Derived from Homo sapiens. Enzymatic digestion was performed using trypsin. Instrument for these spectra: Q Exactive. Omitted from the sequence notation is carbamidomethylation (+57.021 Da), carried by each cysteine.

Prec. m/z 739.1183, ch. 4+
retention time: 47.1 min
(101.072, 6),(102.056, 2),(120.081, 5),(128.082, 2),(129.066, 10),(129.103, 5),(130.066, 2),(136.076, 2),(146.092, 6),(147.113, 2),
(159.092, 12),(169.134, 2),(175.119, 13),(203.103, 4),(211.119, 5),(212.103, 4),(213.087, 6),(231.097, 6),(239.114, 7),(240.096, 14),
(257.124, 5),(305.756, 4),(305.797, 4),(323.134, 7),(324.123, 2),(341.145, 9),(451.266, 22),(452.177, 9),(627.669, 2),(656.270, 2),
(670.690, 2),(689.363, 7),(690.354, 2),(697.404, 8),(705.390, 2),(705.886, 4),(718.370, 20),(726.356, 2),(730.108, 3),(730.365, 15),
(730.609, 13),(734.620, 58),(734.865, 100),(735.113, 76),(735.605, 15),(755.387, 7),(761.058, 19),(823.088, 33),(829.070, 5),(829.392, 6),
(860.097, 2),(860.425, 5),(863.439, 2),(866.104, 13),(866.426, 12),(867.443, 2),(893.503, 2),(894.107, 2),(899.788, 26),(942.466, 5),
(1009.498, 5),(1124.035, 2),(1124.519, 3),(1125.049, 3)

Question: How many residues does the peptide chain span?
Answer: Residues: 23.

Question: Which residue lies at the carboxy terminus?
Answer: R, arginine.

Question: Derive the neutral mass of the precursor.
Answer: First m/z − 1.00728, then × 4: 2952.444 Da.

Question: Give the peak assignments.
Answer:
175.119: y1
451.266: y3
705.390: y11++
627.669: y14+++
689.363: y16+++
718.370: y17+++
761.058: y18+++
823.088: y19+++
866.104: y20+++
899.788: y21+++
942.466: y22+++
257.124: b2
829.392: b13++
239.114: b2-H2O
240.096: b2-NH3
341.145: b3-NH3
656.270: b5-NH3
101.072: a1
734.620: precursor-H2O++++
734.865: precursor-NH3++++
203.103: TE-CO internal
213.087: TE-H2O internal
231.097: TE internal
102.056: imm. E
120.081: imm. F
136.076: imm. Y
159.092: imm. W
735.113: precursor-NH3++++ isotope

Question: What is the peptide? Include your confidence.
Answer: QQTEWQSGQRWELALGRFWDYLR 99%

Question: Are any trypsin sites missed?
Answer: 2 in total, after R10 and R17.

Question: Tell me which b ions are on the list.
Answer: b2 and b13.

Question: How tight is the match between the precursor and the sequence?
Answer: The calculated m/z equals 739.1178; accordingly, the error equals +0.7 ppm.